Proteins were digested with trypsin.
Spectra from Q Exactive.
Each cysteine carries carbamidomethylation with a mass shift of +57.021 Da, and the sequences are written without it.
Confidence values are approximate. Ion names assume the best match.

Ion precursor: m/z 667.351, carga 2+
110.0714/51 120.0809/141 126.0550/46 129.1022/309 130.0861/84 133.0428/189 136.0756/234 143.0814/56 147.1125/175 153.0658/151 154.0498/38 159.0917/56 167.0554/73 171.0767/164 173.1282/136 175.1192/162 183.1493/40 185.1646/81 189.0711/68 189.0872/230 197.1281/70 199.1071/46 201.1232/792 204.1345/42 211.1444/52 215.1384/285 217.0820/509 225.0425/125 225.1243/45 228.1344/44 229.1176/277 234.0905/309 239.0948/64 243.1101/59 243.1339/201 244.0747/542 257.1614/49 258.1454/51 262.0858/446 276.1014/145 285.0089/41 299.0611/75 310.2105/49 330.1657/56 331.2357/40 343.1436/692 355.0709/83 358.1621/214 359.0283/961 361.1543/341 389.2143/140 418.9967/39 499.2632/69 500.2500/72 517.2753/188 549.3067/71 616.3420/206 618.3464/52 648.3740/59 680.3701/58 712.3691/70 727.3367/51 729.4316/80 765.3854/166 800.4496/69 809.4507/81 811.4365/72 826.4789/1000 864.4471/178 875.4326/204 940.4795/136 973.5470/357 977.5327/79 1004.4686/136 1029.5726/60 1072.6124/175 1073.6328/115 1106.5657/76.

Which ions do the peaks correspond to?
- 147.1125: y1
- 389.2143: y3
- 517.2753: y4
- 616.3420: y5
- 729.4316: y6
- 826.4789: y7
- 973.5470: y8
- 1072.6124: y9
- 262.0858: b2
- 361.1543: b3
- 129.1022: y1-H2O
- 130.0861: y1-NH3
- 257.1614: y2-H2O
- 258.1454: y2-NH3
- 499.2632: y4-H2O
- 500.2500: y4-NH3
- 809.4507: y7-NH3
- 244.0747: b2-H2O
- 343.1436: b3-H2O
- 133.0428: a1
- 234.0905: a2
- 310.2105: internal PLV
- 680.3701: internal PLVQNQ
- 120.0809: imm. F

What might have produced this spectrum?
CTVFPLVQNQK 99%
Likely also present: SEIEYYAM(ox)LAK [z=2] - b2 217.0820, b3 330.1657, y3 331.2357, y5 549.3067, y6 712.3691, y7 875.4326